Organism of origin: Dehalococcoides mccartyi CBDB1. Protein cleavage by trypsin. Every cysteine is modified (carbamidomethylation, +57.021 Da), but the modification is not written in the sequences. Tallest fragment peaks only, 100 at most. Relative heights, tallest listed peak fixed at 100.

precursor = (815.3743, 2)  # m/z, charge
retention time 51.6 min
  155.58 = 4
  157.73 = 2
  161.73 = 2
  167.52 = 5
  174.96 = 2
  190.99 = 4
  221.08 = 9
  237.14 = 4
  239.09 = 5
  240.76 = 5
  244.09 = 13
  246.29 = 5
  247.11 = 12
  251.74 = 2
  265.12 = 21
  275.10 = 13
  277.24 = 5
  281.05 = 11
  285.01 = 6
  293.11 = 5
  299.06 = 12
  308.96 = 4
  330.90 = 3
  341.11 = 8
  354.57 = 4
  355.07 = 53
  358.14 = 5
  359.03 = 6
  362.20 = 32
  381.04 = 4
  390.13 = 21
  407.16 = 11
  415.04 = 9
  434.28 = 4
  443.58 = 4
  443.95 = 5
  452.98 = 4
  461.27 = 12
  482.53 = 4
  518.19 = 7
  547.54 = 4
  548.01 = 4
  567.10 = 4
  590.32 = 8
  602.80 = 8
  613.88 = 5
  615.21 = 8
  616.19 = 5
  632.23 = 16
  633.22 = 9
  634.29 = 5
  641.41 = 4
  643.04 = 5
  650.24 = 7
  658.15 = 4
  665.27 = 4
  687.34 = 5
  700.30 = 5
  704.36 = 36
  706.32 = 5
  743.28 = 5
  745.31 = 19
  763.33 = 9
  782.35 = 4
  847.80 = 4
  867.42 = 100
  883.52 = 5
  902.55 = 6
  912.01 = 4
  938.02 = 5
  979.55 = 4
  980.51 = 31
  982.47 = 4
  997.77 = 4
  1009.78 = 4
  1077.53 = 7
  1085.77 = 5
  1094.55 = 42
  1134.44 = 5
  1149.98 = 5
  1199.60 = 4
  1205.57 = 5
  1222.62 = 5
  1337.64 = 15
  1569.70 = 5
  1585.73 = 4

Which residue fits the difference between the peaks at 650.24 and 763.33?
The match is leucine or isoleucine (L/I): gap 113.09, residue mass 113.08.

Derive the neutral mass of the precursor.
The calculation (m/z − 1.00728) × 2 returns 1628.734 Da.

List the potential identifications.
EYDQNIYNEVSQK
Estimated confidence: 99%

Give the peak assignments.
m/z 362.20: y3 +SQK
m/z 461.27: y4 +V
m/z 590.32: y5 +E
m/z 704.36: y6 +N
m/z 867.42: y7 +Y
m/z 980.51: y8 +I
m/z 1094.55: y9 +N
m/z 1337.64: y11 +DQ
m/z 293.11: b2 +EY
m/z 650.24: b5 +DQN
m/z 763.33: b6 +I
m/z 1077.53: y9-NH3
m/z 602.80: y10-H2O(2+)
m/z 275.10: b2-H2O
m/z 390.13: b3-H2O
m/z 518.19: b4-H2O
m/z 632.23: b5-H2O
m/z 633.22: b5-NH3
m/z 745.31: b6-H2O
m/z 265.12: a2
m/z 244.09: internal DQ
m/z 358.14: internal DQN
m/z 407.16: internal YDQ